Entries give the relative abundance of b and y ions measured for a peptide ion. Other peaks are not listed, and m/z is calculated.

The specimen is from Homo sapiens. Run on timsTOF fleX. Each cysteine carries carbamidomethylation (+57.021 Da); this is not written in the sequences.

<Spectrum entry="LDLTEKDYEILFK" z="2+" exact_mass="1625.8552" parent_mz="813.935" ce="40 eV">
<mz>815.415 927.482 1055.577 1107.521 1184.620 1220.604</mz>
<y>1.000 0.189 0.943 0.472 1.000 0.604</y>
<annotation>"b7" "y7" "y8" "b9" "y9" "b10"</annotation>
</Spectrum>

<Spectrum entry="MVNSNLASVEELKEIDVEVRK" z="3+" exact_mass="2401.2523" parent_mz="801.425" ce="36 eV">
<mz>872.478 929.020 986.042 987.547 1029.557 1086.579</mz>
<y>0.619 0.841 1.000 0.619 1.000 0.873</y>
<annotation>"y15(2+)" "y16(2+)" "y17(2+)" "y8" "y18(2+)" "y19(2+)"</annotation>
</Spectrum>

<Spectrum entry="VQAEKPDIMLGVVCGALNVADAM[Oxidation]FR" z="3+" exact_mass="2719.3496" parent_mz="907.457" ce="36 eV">
<mz>726.324 770.897 834.926 881.473 891.468 939.435 998.024 1012.513 1033.542 1052.519 1083.031 1091.056 1125.597 1180.578 1182.619</mz>
<y>0.767 0.616 0.767 0.151 0.493 0.781 0.712 1.000 0.753 0.685 0.630 0.329 0.137 0.425 0.301</y>
<annotation>"y6" "b14(2+)" "b16(2+)" "b8" "b17(2+)" "y8" "b19(2+)" "b9" "b20(2+)" "y9" "y20(2+)" "b21(2+)" "b10" "y11" "b11"</annotation>
</Spectrum>

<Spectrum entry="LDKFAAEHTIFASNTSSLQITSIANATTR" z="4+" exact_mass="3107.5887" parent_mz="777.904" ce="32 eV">
<mz>833.448 867.428 910.944 918.477 934.495 967.486 1013.505 1031.516 1047.579 1088.058 1175.638 1182.098</mz>
<y>0.477 0.606 0.402 0.083 0.500 0.485 0.205 1.000 0.621 0.220 0.167 0.341</y>
<annotation>"y8" "b16(2+)" "b17(2+)" "y18(2+)" "y9" "b18(2+)" "b9" "b19(2+)" "y10" "b20(2+)" "y11" "b22(2+)"</annotation>
</Spectrum>